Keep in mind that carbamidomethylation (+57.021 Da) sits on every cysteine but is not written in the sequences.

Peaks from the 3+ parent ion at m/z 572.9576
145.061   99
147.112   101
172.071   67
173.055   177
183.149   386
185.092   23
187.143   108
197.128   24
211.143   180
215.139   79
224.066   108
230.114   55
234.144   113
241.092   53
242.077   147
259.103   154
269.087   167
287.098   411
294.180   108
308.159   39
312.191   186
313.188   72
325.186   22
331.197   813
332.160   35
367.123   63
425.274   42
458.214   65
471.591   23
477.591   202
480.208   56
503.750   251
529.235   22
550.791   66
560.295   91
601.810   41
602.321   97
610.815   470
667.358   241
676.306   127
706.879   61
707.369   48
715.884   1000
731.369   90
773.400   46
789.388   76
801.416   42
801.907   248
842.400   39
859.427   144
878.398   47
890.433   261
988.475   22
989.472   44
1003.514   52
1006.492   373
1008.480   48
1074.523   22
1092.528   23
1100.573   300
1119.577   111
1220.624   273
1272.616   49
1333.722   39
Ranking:
* NGN[Deamidated]PITIFQERDPSK, good, 85%
* N[Deamidated]GNPITIFQERDPSK, speculative, 10%
Modifications: deamidation on N3
Formula: C74H117N21O26
Monoisotopic mass: 1715.8479 Da
Precursor error: +1.8 ppm
Intensity explained: 81%
Bonds covered: 13 of 14
Taxon: Homo sapiens
Neutral mass: 1715.851 Da
Order taken from the database: R11-D12
Peak annotations, taking the likeliest candidate:
145.061   99 int GN[Deamidated]-CO
147.112   101 y1
172.071   67 b2
173.055   177 int GN[Deamidated]
183.149   386 int PI-CO
185.092   23 int PS
187.143   108 int IT-CO
197.128   24 int IT-H2O
211.143   180 int PI
215.139   79 int IT
224.066   108 none
230.114   55 none
234.144   113 y2
241.092   53 none
242.077   147 none
259.103   154 a3
269.087   167 b3-H2O
287.098   411 b3
294.180   108 int PIT-H2O
308.159   39 none
312.191   186 int PIT
313.188   72 y3-H2O
325.186   22 none
331.197   813 y3
332.160   35 none
367.123   63 b4-NH3
425.274   42 int PITI
458.214   65 none
471.591   23 none
477.591   202 y12³⁺
480.208   56 b5-NH3
503.750   251 y8²⁺
529.235   22 int QERD
550.791   66 none
560.295   91 y9²⁺
601.810   41 y10-H2O²⁺
602.321   97 y5
610.815   470 y10²⁺
667.358   241 y11²⁺
676.306   127 none
706.879   61 y12-H2O²⁺
707.369   48 y12-NH3²⁺
715.884   1000 y12²⁺
731.369   90 y6
773.400   46 y13²⁺
789.388   76 none
801.416   42 none
801.907   248 y14²⁺
842.400   39 y7-NH3
859.427   144 y7
878.398   47 none
890.433   261 none
988.475   22 y8-H2O
989.472   44 y8-NH3
1003.514   52 none
1006.492   373 y8
1008.480   48 none
1074.523   22 none
1092.528   23 none
1100.573   300 none
1119.577   111 y9
1220.624   273 y10
1272.616   49 none
1333.722   39 none

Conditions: In terms of species, the sample is from Homo sapiens. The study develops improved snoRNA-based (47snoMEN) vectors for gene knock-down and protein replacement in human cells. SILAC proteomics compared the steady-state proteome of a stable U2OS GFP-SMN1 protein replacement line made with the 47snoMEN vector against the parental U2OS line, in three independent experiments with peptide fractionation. Sample details: strain: U2OS; material: whole cell lysate; method: SILAC (light vs heavy arginine), Q Exactive Top10 DDA. The data were collected using HCD fragmentation.